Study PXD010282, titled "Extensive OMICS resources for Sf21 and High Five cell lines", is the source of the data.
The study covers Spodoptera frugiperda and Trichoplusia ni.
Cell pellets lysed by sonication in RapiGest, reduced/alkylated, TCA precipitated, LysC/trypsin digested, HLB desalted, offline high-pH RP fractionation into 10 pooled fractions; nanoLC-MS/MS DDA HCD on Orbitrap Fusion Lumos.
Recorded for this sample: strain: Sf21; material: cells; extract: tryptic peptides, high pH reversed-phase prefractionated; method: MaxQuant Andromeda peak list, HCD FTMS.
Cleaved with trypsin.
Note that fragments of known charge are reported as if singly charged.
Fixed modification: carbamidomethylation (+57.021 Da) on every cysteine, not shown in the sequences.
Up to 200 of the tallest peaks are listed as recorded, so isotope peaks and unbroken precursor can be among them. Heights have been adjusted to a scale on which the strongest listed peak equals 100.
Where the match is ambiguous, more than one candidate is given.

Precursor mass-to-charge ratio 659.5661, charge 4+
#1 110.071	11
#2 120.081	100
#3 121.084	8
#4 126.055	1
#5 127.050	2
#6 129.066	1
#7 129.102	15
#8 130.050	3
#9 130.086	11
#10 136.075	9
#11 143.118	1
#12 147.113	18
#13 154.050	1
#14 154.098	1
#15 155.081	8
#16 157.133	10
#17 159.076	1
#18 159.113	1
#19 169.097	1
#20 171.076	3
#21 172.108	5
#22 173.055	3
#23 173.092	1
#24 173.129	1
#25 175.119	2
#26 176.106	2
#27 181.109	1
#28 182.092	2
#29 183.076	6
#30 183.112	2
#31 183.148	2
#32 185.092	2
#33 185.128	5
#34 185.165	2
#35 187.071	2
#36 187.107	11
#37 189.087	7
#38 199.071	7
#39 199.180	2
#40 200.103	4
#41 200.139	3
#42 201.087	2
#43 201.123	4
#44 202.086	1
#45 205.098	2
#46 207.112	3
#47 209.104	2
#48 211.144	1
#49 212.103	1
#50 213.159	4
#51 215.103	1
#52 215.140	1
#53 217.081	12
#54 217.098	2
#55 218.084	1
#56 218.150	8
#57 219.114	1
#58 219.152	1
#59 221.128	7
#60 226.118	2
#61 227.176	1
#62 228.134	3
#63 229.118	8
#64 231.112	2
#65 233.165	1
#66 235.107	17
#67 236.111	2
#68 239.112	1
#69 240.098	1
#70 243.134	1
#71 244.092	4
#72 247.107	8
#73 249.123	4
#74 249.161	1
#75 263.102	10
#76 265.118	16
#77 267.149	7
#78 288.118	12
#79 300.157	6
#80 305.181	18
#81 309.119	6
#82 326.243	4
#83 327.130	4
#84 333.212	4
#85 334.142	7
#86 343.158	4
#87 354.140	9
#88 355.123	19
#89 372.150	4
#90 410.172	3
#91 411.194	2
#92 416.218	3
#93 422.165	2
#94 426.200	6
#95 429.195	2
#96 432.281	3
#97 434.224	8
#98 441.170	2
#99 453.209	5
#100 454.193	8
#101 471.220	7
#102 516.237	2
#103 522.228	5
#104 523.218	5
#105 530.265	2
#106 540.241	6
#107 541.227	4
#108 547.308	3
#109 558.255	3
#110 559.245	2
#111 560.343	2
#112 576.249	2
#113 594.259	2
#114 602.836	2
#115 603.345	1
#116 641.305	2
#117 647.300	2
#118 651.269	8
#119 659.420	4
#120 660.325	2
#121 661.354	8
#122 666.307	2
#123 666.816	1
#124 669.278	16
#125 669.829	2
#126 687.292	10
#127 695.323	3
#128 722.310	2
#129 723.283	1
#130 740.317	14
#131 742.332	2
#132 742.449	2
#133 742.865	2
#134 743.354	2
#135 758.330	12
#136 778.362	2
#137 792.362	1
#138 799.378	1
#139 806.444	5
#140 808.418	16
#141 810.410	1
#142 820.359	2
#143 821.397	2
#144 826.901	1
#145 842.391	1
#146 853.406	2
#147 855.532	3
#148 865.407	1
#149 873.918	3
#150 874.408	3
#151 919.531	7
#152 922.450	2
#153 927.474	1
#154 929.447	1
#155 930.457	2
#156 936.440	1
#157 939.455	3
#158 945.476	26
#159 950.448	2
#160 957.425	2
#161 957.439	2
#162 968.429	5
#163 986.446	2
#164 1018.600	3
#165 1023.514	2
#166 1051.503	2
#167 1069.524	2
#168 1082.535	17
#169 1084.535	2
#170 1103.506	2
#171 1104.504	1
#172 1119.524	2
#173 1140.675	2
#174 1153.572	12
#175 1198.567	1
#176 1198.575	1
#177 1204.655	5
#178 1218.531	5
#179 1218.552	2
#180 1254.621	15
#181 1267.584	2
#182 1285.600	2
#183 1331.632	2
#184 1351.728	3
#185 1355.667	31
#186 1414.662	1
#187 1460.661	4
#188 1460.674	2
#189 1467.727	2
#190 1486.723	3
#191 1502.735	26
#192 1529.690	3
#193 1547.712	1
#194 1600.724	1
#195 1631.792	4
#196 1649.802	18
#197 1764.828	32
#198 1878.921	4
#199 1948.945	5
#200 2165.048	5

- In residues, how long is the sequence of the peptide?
  24 amino acid residues.

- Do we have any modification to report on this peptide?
  No, none.

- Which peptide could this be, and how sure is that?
  QAGDVSEAIDFFTTAHHFNIESAK
ID confidence: 99%
Competing matches: n/a

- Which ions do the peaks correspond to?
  [(110.07, "immonium H"), (120.08, "immonium F"), (121.08, "immonium F+i"), (129.07, "int AG"), (129.10, "y1-18"), (130.09, "y1-17"), (147.11, "y1"), (155.08, "int TA-18"), (157.13, "int AI-28"), (159.08, "int SA"), (159.11, "int VS-28"), (169.10, "int VS-18"), (172.11, "a2"), (173.06, "int GD"), (173.09, "int TA"), (182.09, "b2-18"), (183.08, "b2-17"), (185.13, "int AI"), (187.11, "int VS"), (189.09, "int SE-28"), (199.07, "int SE-18"), (200.10, "b2"), (200.14, "y2-18"), (201.09, "int EA"), (201.12, "y2-17"), (209.10, "y4-17(2+)"), (215.10, "int DV"), (215.14, "int IE-28"), (217.08, "int SE"), (218.08, "int SE+i"), (218.15, "y2"), (219.15, "y2+i"), (221.13, "int FT-28"), (228.13, "int NI"), (229.12, "int ID"), (231.11, "int FT-18"), (235.11, "int DF-28"), (236.11, "int DF-28+i"), (239.11, "b3-18"), (240.10, "b3-17"), (243.13, "int IE"), (244.09, "int AGD"), (249.12, "int FT"), (263.10, "int DF"), (288.12, "int SEA"), (300.16, "int AID"), (305.18, "y3"), (343.16, "int AGDV"), (354.14, "b4-18"), (355.12, "b4-17"), (372.15, "b4"), (410.17, "int DFF"), (429.20, "int EAID"), (434.22, "y4"), (453.21, "b5-18"), (454.19, "b5-17"), (471.22, "b5"), (540.24, "b6-18"), (541.23, "b6-17"), (547.31, "y5"), (558.26, "b6"), (661.35, "y6"), (669.28, "b7-18"), (669.83, "y12-17(2+)"), (687.29, "b7"), (740.32, "b8-18"), (742.87, "y13-18(2+)"), (743.35, "y13-17(2+)"), (758.33, "b8"), (808.42, "y7"), (853.41, "b9-18"), (873.92, "y15-18(2+)"), (874.41, "y15-17(2+)"), (927.47, "y8-18"), (930.46, "y16-18(2+)"), (939.46, "y16(2+)"), (945.48, "y8"), (968.43, "b10-18"), (986.45, "b10"), (1082.54, "y9"), (1153.57, "y10"), (1254.62, "y11"), (1355.67, "y12"), (1502.74, "y13"), (1631.79, "y14-18"), (1649.80, "y14"), (1764.83, "y15"), (1948.95, "y17")]

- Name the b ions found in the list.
  b2, b4, b5, b6, b7, b8 and b10.